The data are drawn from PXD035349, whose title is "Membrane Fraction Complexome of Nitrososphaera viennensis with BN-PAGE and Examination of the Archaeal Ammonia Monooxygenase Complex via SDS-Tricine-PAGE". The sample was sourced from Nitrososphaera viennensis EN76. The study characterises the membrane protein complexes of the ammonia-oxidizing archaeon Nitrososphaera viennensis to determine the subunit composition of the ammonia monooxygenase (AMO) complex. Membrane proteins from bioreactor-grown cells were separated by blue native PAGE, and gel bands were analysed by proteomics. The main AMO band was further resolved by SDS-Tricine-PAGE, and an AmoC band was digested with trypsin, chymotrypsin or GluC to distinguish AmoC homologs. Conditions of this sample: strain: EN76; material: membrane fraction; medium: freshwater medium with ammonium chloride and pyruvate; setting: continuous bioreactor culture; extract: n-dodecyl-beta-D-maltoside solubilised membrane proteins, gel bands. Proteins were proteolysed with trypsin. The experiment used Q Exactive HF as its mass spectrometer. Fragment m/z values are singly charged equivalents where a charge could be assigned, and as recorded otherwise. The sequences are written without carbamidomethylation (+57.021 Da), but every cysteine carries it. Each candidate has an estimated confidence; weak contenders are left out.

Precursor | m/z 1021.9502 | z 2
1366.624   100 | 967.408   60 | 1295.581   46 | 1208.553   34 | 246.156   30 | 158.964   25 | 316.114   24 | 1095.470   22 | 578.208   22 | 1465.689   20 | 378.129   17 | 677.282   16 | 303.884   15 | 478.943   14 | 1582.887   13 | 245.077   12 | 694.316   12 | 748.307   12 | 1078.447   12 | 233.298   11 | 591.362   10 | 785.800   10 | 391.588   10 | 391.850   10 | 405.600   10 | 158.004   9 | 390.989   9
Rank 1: DFDEAVASLQGSEFGEDAR
Probability: 0.99
Other candidates: none found
Modified residues: none
Molecular formula: C86H127N23O35
Error: -0.3 ppm
From protein: Archaeal A1A0-type ATP synthase, subunit C (atpC, A0A060HTY0)
Position in protein: 146-164
Organism: Nitrososphaera viennensis
Residues whose order the peaks leave open: D1-D3, E4-A5, G11-E13, F14-D17, A18-R19
Labelled peaks: 245.08 internal DE, 246.16 y2, 316.11 internal DEA, 378.13 b3, 578.21 b5, 677.28 b6, 694.32 y6, 748.31 b7, 967.41 y9, 1078.45 y10-NH3, 1095.47 y10, 1208.55 y11, 1295.58 y12, 1366.62 y13, 1465.69 y14